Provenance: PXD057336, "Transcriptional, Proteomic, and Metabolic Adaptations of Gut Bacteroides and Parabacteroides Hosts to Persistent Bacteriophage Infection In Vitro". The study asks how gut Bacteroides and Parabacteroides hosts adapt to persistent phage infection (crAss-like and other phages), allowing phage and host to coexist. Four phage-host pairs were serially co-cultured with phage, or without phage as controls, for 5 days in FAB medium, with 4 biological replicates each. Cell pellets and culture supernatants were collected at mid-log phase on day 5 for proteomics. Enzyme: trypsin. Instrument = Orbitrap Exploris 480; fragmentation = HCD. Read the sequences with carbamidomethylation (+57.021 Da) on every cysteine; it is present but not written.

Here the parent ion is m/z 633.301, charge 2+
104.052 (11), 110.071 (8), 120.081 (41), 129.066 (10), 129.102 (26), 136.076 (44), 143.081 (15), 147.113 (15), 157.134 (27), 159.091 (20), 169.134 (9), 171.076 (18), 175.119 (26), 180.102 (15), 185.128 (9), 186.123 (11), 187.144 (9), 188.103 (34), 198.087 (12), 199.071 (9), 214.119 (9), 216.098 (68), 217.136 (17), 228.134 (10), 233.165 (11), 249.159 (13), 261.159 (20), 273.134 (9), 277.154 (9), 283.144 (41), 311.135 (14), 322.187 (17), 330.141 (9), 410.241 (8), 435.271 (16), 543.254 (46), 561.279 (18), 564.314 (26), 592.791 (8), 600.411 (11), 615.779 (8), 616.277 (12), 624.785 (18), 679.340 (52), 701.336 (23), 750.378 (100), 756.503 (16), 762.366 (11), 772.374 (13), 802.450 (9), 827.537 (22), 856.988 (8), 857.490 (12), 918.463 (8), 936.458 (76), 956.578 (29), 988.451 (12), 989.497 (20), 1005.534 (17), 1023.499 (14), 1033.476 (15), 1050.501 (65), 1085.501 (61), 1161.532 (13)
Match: NTNWADEIFR, 99%
Mods: none
Elemental formula: C56H80N16O18
Bonds covered: 8 of 9
Measured neutral mass: 1264.587 Da
Matched peaks:
175.12,y1
322.19,y2
435.27,y3
564.31,y4
679.34,y5
750.38,y6
936.46,y7
1050.50,y8
216.10,b2
330.14,b3
1033.48,y8-17
198.09,b2-18
199.07,b2-17
188.10,a2
624.79,precursor-17^2
233.17,internal IF-28
261.16,internal IF
120.08,immonium F
159.09,immonium W
Likely interfering peptide: AGLNVLFVPSEAPYHER (3+), giving b2 129.07, y5 701.34, y6 772.37, y8 988.45, y9 1085.50